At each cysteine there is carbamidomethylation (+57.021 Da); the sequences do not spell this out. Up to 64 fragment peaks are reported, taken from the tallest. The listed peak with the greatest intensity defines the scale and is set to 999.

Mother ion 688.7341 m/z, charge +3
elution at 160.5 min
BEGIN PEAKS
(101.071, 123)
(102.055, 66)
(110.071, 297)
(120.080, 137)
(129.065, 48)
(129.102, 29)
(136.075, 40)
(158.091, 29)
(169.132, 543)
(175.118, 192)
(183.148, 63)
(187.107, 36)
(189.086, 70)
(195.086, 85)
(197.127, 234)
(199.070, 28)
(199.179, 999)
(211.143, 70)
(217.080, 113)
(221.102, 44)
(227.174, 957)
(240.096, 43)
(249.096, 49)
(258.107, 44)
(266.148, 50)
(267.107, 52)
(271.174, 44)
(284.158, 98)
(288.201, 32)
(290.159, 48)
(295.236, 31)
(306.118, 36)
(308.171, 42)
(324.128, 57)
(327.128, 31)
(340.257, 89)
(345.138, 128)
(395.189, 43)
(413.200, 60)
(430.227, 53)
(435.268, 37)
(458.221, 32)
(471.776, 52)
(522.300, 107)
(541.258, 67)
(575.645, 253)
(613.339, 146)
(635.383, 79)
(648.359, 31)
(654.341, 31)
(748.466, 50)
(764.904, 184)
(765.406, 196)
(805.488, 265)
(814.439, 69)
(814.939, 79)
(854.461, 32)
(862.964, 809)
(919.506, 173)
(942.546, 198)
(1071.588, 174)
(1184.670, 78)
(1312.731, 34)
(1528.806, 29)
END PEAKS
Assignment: LLLPVSEQIEHGLLSFIR
Confidence: 99%
Not ruled out: none
Formula: C96H158N24O26 | Share of listed intensity explained: 96% | Bonds covered: 15 of 17 | Stretches of unproven order: S6-E7
Interpreted peaks: 175.118 y1, 288.201 y2, 435.268 y3, 522.300 y4, 635.383 y5, 748.466 y6, 805.488 y7, 942.546 y8, 471.776 y8²⁺, 1071.588 y9, 1184.670 y10, 1312.731 y11, 1528.806 y13, 764.904 y13²⁺, 814.439 y14²⁺, 862.964 y15²⁺, 575.645 y15³⁺, 919.506 y16²⁺, 613.339 y16³⁺, 227.174 b2, 340.257 b3, 158.091 y1-NH3, 271.174 y2-NH3, 648.359 y11-NH3²⁺, 199.179 a2, 169.132 int PV-CO, 183.148 int LP-CO, 187.107 int VS, 189.086 int SE-CO, 195.086 int HG, 197.127 int PV, 199.070 int SE-H2O, 211.143 int LP, 217.080 int SE, 240.096 int EQ-H2O, 249.096 int EH-H2O, 258.107 int EQ, 266.148 int PVS-H2O, 267.107 int EH, 284.158 int PVS, 306.118 int EHG-H2O, 308.171 int HGL, 324.128 int EHG, 327.128 int SEQ-H2O, 345.138 int SEQ, 413.200 int PVSE, 458.221 int SEQI, 541.258 int PVSEQ, 654.341 int PVSEQI, 101.071 Imm-Q, 102.055 Imm-E, 110.071 Imm-H, 120.080 Imm-F, 765.406 y13²⁺ M+1, 814.939 y14²⁺ M+1

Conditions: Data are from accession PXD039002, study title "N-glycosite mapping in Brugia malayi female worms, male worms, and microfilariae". The sample derives from Brugia malayi. Recorded for this sample: material: microfilariae; time: microfilariae; treatment: PNGase F deglycosylation in 18O water; extract: total tryptic peptides (no enrichment). Enzyme: trypsin. These are HCD spectra acquired on Q Exactive.